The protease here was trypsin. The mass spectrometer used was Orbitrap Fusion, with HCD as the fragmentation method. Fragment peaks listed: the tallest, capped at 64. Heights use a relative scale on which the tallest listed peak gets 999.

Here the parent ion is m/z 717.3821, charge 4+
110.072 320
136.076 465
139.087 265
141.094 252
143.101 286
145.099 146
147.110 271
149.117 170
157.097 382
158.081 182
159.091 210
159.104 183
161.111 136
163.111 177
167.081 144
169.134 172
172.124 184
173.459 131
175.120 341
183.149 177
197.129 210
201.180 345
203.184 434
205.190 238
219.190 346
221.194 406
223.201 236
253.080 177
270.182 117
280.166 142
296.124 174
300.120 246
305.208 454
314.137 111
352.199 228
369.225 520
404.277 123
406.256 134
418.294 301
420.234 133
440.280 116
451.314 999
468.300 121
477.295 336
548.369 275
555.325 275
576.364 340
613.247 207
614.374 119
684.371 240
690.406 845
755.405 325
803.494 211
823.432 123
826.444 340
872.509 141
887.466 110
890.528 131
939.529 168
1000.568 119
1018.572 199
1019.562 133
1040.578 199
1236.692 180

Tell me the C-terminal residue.
R = arginine.

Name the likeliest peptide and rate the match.
  (+304.21)-TAVNISQPSEPSDPVTIAAESVPPR (almost certain, 99%)

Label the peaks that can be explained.
175.12 = y1, 369.23 = y3, 468.30 = y4, 555.33 = y5, 684.37 = y6, 755.41 = y7, 826.44 = y8, 939.53 = y9, 1040.58 = y10, 1236.69 = y12, 406.26 = b1, 477.30 = b2, 576.36 = b3, 690.41 = b4, 803.49 = b5, 890.53 = b6, 1018.57 = b7, 352.20 = y3-17, 872.51 = b6-18, 1000.57 = b7-18, 548.37 = a3, 296.12 = PSE-18 internal, 300.12 = PSD internal, 314.14 = PSE internal, 613.25 = PSEPSD internal

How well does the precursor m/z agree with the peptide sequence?
The deviation from the calculated m/z of 717.3829 is -1.2 ppm.

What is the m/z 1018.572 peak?
It is b7 at m/z 1018.572: the first 7 residues (TAVNISQ), charge 1+.

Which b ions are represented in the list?
b1, b2, b3, b4, b5, b6 and b7.